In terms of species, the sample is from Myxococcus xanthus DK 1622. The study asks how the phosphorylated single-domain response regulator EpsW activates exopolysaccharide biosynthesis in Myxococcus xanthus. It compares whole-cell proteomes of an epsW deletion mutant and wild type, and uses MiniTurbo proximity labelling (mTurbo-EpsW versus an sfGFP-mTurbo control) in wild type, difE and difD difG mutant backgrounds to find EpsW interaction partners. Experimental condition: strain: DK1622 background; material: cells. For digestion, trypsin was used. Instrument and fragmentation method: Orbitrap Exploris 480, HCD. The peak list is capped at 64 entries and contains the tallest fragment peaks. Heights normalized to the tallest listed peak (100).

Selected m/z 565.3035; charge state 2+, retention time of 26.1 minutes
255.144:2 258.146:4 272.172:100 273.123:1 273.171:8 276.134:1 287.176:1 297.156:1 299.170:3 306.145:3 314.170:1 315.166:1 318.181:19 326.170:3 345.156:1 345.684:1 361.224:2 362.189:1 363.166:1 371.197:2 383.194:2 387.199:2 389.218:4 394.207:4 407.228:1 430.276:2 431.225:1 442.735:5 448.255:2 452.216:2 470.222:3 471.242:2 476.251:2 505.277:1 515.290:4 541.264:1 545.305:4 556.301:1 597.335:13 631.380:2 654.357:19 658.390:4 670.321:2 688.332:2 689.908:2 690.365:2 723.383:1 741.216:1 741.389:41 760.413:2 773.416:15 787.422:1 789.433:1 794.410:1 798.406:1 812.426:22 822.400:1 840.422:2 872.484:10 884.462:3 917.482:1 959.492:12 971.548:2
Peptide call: GIFASGPLDPR
Probability correct: 99%
Formula: C51H80N14O15
Monoisotopic mass: 1128.5928 Da
Mass error: -0.3 ppm
Bond coverage: 7 of 10
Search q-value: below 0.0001
Source protein: Uncharacterized protein (MXAN_5626, Q1D0Q8)
Position in protein: 172-182
Protein's organism: Myxococcus xanthus
Observed mass: 1128.592 Da
Order taken from the database: G1-I2, P7-L8, P10-R11
Fragment ions: 272.172 y2, 387.199 y3, 597.335 y5, 299.170 y5^2, 654.357 y6, 741.389 y7, 371.197 y7^2, 812.426 y8, 959.492 y9, 318.181 b3, 389.218 b4, 476.251 b5, 255.144 y2-NH3, 723.383 y7-H2O, 362.189 y7-H2O^2, 794.410 y8-H2O, 471.242 y9-H2O^2, 840.422 b9-H2O, 361.224 a4, 448.255 a5, 556.301 parent-H2O^2, 306.145 int FAS, 326.170 int PLD, 363.166 int FASG, 383.194 int GPLD